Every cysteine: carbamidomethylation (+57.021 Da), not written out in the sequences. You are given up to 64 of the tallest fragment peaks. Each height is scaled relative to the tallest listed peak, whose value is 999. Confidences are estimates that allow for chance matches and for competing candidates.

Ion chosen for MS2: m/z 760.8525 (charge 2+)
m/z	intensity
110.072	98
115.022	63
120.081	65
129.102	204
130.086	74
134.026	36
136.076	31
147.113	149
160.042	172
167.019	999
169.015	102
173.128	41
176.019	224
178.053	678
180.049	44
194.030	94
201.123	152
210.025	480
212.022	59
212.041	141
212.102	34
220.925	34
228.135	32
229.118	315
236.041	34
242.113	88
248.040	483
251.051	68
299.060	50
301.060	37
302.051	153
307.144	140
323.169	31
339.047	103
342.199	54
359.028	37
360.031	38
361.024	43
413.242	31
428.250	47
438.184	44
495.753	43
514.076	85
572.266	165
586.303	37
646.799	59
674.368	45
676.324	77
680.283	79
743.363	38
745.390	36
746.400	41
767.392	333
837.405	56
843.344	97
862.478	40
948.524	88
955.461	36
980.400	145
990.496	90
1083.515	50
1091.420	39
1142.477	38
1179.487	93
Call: VEIAQHYNQMCK
Estimated confidence: 99%
Modified residues: only the fixed ones
Chemical formula: C64H101N19O20S2
Calculated mass: 1519.6912 Da
Precursor error: -0.5 ppm
Explained intensity: 25%
Backbone bonds with an ion: 10 of 11
Residues the ladder does not order: V1-E2
Matched peaks: 147.113 y1 +K; 307.144 y2 +C; 438.184 y3 +M; 680.283 y5 +NQ; 843.344 y6 +Y; 980.400 y7 +H; 1179.487 y9 +AQ; 646.799 y10++ +I; 229.118 b2 +VE; 342.199 b3 +I; 413.242 b4 +A; 955.461 b8; 1083.515 b9 +Q; 129.102 y1-H2O; 130.086 y1-NH3; 1091.420 y8-NH3; 201.123 a2; 110.072 imm(H); 136.076 imm(Y)

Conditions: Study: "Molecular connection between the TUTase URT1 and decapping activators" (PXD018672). Source species: Arabidopsis thaliana. Protein cleavage by trypsin.